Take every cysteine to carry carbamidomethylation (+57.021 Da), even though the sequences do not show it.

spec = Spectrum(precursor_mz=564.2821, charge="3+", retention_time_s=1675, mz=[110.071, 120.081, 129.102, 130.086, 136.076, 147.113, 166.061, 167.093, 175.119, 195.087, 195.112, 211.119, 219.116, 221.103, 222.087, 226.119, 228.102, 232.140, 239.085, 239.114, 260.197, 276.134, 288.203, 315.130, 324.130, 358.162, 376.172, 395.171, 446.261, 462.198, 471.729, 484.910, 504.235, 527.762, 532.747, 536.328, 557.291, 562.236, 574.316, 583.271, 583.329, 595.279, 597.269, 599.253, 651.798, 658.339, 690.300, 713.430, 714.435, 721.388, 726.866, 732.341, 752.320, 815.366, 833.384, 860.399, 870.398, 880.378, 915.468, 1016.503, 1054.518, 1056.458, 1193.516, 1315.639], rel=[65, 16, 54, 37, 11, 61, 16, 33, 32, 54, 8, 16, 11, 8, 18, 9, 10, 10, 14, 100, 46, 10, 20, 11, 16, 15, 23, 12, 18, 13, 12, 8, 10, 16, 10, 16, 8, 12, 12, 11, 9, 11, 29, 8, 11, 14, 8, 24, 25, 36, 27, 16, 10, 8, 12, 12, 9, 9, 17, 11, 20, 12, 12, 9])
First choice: THHGELTGHFQGEIK
Posterior probability: 0.99
Elemental formula: C74H111N23O23; Mass error: +1.3 ppm; Share of listed intensity explained: 61%; Cleavages seen: 11 of 14; Protein: Phosphatidylinositol 3,4,5-trisphosphate 5-phosphatase 1 (INPP5D, Q92835)
Explained peaks: 110.071 [Imm-H], 120.081 [Imm-F], 129.102 [y1-H2O], 130.086 [y1-NH3], 147.113 [y1], 167.093 [int(HG-CO)], 195.087 [int(HG)], 211.119 [a2], 221.103 [b2-H2O], 239.114 [b2], 260.197 [y2], 276.134 [int(FQ)], 315.130 [int(QGE)], 324.130 [int(HGE)], 358.162 [b3-H2O], 376.172 [b3], 446.261 [y4], 462.198 [int(FQGE)], 484.910 [y13^3], 557.291 [y5-NH3], 562.236 [b5], 574.316 [y5], 651.798 [b12^2], 658.339 [y12^2], 721.388 [y6], 726.866 [y13^2], 833.384 [b8], 915.468 [y8]

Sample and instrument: Source organism: Homo sapiens. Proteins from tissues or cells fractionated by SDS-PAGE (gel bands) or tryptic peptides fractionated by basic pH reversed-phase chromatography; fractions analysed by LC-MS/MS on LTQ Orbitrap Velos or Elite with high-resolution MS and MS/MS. Sample details: clinical group: histologically normal; time: adult; material: B cells; extract: basic reversed-phase peptide fractionation; method: basic reversed-phase fractionation, LTQ Orbitrap Elite; fraction: 02. Method used for fragmentation: HCD.